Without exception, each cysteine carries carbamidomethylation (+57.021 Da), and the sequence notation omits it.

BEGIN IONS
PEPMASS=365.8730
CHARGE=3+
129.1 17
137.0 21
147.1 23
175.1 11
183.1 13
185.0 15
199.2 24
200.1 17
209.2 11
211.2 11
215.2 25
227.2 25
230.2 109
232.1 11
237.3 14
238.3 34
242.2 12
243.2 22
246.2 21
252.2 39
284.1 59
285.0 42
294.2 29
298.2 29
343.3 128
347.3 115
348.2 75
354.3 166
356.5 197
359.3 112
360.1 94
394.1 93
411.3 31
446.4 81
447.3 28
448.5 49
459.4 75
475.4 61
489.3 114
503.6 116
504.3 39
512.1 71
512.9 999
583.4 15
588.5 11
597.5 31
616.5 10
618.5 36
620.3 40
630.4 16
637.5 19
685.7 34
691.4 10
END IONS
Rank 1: AQ[Ammonia-loss]EVPEAIKK 0.45
Peak labels: 147.1 = y1; 230.2 = y4^2; 284.1 = a3; 343.3 = y6^2; 394.1 = b4-17; 459.4 = y4; 475.4 = b9^2; 512.9 = y9^2

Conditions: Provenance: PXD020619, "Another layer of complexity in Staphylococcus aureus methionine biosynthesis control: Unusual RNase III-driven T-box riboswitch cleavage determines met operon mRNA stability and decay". The sample comes from Staphylococcus aureus subsp. aureus str. Newman. Recorded for this sample: strain: Newman; material: cells; medium: chemically defined medium without methionine; treatment: methionine addition after methionine deprivation; dose: 10 mM methionine. Digestion: trypsin. MS2 resolution: low (0.5 m/z tolerance).